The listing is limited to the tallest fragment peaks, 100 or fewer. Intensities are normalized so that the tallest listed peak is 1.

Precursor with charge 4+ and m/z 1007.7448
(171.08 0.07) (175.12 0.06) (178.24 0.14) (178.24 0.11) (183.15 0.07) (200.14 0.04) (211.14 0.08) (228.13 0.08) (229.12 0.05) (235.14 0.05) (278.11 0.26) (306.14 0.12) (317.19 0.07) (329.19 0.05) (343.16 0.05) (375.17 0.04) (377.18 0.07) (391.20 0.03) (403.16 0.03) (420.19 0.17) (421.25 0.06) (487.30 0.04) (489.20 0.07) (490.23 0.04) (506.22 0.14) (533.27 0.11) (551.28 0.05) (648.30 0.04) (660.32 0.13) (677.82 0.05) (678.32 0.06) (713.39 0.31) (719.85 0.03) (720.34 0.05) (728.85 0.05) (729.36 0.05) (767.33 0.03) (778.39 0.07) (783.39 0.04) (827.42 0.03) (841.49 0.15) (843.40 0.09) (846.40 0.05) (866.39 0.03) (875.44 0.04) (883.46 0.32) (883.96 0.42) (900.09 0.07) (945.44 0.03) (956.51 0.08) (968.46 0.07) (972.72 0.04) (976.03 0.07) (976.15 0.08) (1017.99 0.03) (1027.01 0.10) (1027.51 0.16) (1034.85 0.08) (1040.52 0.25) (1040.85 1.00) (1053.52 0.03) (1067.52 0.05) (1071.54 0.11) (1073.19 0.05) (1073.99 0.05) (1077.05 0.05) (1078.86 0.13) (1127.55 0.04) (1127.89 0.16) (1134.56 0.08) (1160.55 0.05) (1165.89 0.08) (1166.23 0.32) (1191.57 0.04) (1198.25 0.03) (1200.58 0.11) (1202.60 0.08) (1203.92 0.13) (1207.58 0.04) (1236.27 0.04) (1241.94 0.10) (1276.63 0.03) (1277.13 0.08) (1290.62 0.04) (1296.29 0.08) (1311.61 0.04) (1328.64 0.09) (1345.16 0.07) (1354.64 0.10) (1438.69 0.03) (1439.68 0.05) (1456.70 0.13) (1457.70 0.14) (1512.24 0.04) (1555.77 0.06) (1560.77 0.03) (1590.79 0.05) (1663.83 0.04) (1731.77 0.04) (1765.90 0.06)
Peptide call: (+43.01)-VYNLDFNPPHVHGIDDVTGEPLVQQEDDKPEAVAAR
Reliability: 90%
Monoisotopic mass: 4026.9348 Da; Species: Homo sapiens; Stretches of unproven order: V1-Y2, F6-N7, P8-V11, G13-I14, D15-V17, T18-E20, P21-L22, P30-E31, A32-V33
Identified fragments: y1 = 175.12, b2 = 306.14, y3 = 317.19, internal NLD = 343.16, internal YNL = 391.20, b3-NH3 = 403.16, b3 = 420.19, y8²⁺ = 421.25, y5 = 487.30, internal NLDF = 490.23, internal YNLD = 506.22, b4 = 533.27, b5 = 648.30, y7 = 713.39, y13-H2O²⁺ = 719.85, y13-NH3²⁺ = 720.34, y13²⁺ = 728.85, y13²⁺ M+1 = 729.36, y14²⁺ = 778.39, y8 = 841.49, y16²⁺ = 883.46, y16²⁺ M+1 = 883.96, y9 = 956.51, y19²⁺ = 1027.01, y19²⁺ M+1 = 1027.51, y29³⁺ = 1040.52, y10 = 1071.54, y31³⁺ = 1127.55, y31³⁺ M+1 = 1127.89, y32³⁺ = 1165.89, y22²⁺ = 1191.57, y11 = 1200.58, y24²⁺ = 1276.63, y24²⁺ M+1 = 1277.13, y12-NH3 = 1311.61, y12 = 1328.64, y25²⁺ = 1345.16, y13-H2O = 1438.69, y13-NH3 = 1439.68, y13 = 1456.70, y13 M+1 = 1457.70, y14 = 1555.77, y16 = 1765.90

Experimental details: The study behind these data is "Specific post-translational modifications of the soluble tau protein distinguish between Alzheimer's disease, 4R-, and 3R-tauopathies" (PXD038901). Species of origin: Homo sapiens. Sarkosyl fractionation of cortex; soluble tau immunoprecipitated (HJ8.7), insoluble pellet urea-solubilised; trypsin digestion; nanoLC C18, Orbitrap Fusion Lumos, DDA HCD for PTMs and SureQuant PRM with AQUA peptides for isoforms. Experimental condition: material: post mortem brain cortex. Proteins were digested with trypsin. Mass spectrometer Orbitrap Fusion Lumos, fragmentation HCD.